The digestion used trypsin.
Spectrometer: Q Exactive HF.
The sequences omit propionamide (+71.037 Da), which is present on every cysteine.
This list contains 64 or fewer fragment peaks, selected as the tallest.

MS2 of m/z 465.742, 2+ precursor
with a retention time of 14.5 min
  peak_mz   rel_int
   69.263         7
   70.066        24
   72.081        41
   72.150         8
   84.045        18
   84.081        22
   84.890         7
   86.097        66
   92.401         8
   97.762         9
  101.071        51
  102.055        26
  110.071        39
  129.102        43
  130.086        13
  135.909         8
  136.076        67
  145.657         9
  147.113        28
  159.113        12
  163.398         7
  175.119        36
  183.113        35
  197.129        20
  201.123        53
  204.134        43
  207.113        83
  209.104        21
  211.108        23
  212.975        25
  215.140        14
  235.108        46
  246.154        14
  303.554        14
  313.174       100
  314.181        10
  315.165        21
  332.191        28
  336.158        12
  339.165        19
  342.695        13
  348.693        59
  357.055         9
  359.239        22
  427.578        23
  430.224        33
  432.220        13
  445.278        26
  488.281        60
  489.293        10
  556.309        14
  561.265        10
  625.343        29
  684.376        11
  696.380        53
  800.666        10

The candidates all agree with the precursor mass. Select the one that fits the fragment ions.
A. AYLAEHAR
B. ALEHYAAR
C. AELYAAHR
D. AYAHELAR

Which one? D, AYAHELAR. b and y ion matches: 6 for A, 3 for B, 2 for C and 10 for D.

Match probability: 0.99
Peak assignments: imm(E-H2O) at 84.05 | imm(L/I) at 86.10 | imm(E) at 102.06 | imm(H) at 110.07 | imm(Y) at 136.08 | y1 at 175.12 | a2 at 207.11 | AH internal at 209.10 | b2 at 235.11 | y2 at 246.15 | y5 2+ at 313.17 | y6 2+ at 348.69 | y3 at 359.24 | y7 2+ at 430.22 | y4 at 488.28 | y5 at 625.34 | y6 at 696.38